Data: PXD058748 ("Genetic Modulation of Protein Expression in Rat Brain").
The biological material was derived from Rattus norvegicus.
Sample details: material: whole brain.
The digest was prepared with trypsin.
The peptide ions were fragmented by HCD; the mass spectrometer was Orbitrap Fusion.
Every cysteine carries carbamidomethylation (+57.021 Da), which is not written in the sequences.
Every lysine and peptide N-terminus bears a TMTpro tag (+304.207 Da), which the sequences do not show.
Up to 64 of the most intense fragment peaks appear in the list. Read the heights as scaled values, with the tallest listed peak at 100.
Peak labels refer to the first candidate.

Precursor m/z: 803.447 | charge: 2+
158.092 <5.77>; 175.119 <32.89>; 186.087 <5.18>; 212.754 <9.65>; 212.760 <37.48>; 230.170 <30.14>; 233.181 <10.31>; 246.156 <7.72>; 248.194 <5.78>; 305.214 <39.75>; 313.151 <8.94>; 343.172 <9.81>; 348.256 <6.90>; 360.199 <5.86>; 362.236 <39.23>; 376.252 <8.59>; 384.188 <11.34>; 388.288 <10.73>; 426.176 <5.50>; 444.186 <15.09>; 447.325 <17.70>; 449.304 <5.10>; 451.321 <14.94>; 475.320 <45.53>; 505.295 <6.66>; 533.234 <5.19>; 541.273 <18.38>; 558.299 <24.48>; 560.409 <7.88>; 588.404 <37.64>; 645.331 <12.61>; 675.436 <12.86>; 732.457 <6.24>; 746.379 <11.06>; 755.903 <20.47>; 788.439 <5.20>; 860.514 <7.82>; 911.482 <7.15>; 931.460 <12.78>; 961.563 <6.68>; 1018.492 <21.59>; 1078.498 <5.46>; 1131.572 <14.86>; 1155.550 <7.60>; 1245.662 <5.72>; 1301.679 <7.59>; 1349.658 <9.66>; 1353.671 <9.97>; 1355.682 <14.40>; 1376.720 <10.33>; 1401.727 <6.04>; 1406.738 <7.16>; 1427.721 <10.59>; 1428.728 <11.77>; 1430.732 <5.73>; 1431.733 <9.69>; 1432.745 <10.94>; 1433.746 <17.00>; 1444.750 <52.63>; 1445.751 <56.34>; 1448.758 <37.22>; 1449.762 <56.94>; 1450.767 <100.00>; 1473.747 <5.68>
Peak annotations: 175.119 = y1; 246.156 = y2; 360.199 = y3; 558.299 = y5; 645.331 = y6; 746.379 = y7; 931.460 = y9; 1018.492 = y10; 1131.572 = y11; 362.236 = b1; 475.320 = b2; 588.404 = b3; 675.436 = b4; 732.457 = b5; 860.514 = b6; 961.563 = b7; 158.092 = y1-NH3; 343.172 = y3-NH3; 541.273 = y5-NH3; 447.325 = a2; 560.409 = a3; 313.151 = int. PTN; 384.188 = int. PTNA; 305.214 = tag ion
Peptide call: GLLSGQTSPTNAR
Estimated probability: 0.99
Mods: only the fixed ones
Intensity explained: 39%
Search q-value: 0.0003
Protein match: BLOC-1-related complex subunit 5 (Borcs5, F7EXS9)
Position in protein: 68-80
Taxon: Rattus norvegicus
Precursor neutral mass: 1604.879 Da
Order taken from the database: P9-T10